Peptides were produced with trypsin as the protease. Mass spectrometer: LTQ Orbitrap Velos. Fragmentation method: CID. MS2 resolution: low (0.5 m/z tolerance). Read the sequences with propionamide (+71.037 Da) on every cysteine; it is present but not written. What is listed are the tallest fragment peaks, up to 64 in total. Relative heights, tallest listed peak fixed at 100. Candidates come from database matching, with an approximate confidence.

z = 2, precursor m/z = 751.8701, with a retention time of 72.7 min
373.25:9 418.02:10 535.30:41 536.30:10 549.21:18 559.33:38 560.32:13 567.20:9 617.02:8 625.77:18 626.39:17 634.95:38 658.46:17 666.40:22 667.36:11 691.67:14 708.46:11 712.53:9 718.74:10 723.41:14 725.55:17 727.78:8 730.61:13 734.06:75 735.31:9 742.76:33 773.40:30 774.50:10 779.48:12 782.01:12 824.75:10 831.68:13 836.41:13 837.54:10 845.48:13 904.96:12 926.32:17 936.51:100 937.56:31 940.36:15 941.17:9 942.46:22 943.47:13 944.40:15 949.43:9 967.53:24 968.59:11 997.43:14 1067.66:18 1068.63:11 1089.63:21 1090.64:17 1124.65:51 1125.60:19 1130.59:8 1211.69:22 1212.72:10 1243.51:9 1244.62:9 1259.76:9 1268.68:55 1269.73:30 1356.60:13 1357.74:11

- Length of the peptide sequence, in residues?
  A total of 13 residues.

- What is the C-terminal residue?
  Residue: lysine (K).

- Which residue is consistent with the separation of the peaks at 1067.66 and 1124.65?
  Here the gap is 56.99, a match for glycine (G) with its residue mass of 57.02.

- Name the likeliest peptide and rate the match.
  SFGSGMYDVWLLK (99%)

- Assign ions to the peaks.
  {"y3": 373.25, "b6-H2O": 549.21, "y4": 559.33, "y4 isotope": 560.32, "b6": 567.20, "y11 2+": 634.95, "y5": 658.46, "y12 2+": 708.46, "precursor-H2O 2+": 742.76, "y6": 773.40, "y6 isotope": 774.50, "b8": 845.48, "b9-H2O": 926.32, "y7": 936.51, "y7 isotope": 937.56, "b9": 944.40, "y8": 1067.66, "y8 isotope": 1068.63, "y9": 1124.65, "y9 isotope": 1125.60, "b10": 1130.59, "y10": 1211.69, "y10 isotope": 1212.72, "b11": 1243.51, "b11 isotope": 1244.62, "y11": 1268.68, "y11 isotope": 1269.73, "b12": 1356.60, "b12 isotope": 1357.74}

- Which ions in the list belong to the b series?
  b6, b8, b9, b10, b11 and b12.

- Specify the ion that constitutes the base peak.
  m/z 936.51, ion y7, the last 7 residues (YDVWLLK), charge 1+.

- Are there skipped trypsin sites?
  It has none.